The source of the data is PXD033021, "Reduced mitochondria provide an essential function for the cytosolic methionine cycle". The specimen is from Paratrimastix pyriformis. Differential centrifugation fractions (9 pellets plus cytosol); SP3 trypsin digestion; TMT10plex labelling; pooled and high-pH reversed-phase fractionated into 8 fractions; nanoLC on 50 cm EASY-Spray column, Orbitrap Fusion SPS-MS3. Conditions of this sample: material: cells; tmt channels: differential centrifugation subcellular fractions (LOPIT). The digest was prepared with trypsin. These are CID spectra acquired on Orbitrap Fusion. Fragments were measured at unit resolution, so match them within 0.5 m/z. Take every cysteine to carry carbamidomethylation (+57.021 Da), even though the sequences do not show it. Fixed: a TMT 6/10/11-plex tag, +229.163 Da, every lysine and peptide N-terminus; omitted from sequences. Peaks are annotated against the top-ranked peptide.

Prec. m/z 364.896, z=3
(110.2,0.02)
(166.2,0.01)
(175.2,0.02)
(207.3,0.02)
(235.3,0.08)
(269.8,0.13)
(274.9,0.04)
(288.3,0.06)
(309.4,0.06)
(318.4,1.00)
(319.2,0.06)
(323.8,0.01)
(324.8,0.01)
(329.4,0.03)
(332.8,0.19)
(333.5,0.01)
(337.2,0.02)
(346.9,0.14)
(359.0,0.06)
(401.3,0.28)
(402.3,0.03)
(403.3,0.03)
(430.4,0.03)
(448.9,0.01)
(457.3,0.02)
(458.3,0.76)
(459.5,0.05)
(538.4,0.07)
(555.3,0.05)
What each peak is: 318.4: y5^2 | 458.3: b2 | 401.3: y3 | 346.9: b4^2 | 269.8: y4^2 | 538.4: y4 | 288.3: y2 | 555.3: b3 | 329.4: b1 | 403.3: b5^2 | 430.4: a2 | 402.3: y3 isotope | 175.2: y1 | 110.2: imm. H
Top hit: VEPHLIR [0.99]
Modifications: only the fixed ones
Matched intensity: 80%
Backbone bonds with an ion: 6 of 6
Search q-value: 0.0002
Protein's organism: Paratrimastix pyriformis